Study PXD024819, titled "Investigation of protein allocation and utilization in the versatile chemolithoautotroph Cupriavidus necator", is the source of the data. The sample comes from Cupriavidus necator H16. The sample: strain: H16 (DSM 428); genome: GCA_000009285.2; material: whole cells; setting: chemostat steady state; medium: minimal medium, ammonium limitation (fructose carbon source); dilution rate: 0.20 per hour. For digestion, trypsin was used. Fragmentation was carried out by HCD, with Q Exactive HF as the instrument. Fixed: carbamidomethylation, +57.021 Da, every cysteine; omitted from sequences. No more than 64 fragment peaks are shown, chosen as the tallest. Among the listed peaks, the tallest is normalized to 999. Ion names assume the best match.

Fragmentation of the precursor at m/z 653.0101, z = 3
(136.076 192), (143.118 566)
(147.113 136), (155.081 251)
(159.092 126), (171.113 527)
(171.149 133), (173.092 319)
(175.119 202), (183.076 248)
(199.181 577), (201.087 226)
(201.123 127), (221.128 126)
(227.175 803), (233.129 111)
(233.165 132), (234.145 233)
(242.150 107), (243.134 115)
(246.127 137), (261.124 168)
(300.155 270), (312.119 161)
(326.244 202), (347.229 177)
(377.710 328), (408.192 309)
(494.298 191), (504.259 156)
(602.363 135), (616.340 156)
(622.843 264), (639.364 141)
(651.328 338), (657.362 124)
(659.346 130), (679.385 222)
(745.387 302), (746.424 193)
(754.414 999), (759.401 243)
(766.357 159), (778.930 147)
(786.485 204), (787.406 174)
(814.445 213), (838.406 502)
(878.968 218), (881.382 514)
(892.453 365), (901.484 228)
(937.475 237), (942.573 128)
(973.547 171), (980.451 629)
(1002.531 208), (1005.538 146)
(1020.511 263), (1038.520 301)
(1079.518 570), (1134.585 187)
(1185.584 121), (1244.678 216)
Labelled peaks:
147.113 y1 +K
234.145 y2 +S
347.229 y3 +I
494.298 y4 +F
657.362 y5 +Y
754.414 y6 +P
377.710 y6^2
901.484 y7 +F
1002.531 y8 +T
778.930 y13^2
814.445 y14^2 +A
878.968 y15^2 +E
201.087 b2 +EA
183.076 b2-H2O
312.119 b3-H2O
838.406 b8-H2O
937.475 b9-H2O
1038.520 b10-H2O
1185.584 b11-H2O
173.092 a2
408.192 internal FPY
136.076 immonium Y
First choice: EAEAGRIEVTFPYFISK
Est. probability: 0.99
PTMs: none
Monoisotopic mass: 1955.9993 Da
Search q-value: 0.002